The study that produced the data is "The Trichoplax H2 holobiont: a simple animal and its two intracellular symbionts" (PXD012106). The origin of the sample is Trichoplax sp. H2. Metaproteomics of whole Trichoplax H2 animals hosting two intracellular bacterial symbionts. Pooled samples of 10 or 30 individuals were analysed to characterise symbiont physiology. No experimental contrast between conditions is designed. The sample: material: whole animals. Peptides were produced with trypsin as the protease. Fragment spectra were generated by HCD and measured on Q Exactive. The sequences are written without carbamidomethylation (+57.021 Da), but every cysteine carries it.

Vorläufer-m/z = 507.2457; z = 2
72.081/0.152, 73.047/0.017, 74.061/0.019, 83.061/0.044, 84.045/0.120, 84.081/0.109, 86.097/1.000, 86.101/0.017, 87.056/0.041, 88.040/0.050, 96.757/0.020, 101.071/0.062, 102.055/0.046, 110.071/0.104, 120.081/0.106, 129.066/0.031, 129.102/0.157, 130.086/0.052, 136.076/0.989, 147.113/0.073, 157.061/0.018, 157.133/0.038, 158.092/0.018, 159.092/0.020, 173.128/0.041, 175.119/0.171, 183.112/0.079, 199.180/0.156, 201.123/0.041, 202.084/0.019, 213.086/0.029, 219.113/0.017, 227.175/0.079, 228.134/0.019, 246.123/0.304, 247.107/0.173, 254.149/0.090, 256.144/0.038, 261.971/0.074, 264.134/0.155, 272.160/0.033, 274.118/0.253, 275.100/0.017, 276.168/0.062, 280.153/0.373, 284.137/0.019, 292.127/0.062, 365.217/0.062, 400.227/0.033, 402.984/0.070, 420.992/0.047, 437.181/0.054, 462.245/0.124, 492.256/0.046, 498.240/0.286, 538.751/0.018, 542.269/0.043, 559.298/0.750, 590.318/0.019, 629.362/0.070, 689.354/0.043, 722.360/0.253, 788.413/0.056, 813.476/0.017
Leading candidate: QYYPWTR
Certainty: near certain, 99%
Close rivals: none close
Mods: none
Molecular formula: C49H64N12O12
Mass error: +0.2 ppm
Bond coverage: 5 of 6
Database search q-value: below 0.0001
Protein: Sodium/potassium-transporting ATPase subunit beta (TRIADDRAFT_60772, B3S8X0)
Fragment annotation:
- immonium T, 74.061
- immonium Q-NH3, 84.045
- a(1), 101.071
- immonium Y, 136.076
- y(1)-NH3, 158.092
- immonium W, 159.092
- y(1), 175.119
- int. PW-CO, 256.144
- a(2), 264.134
- b(2)-H2O, 274.118
- b(2)-NH3, 275.100
- y(2), 276.168
- y(4) 2+, 280.153
- int. PW, 284.137
- b(2), 292.127
- b(3)-H2O, 437.181
- y(3), 462.245
- parent-H2O 2+, 498.240
- y(4)-NH3, 542.269
- y(4), 559.298
- y(5), 722.360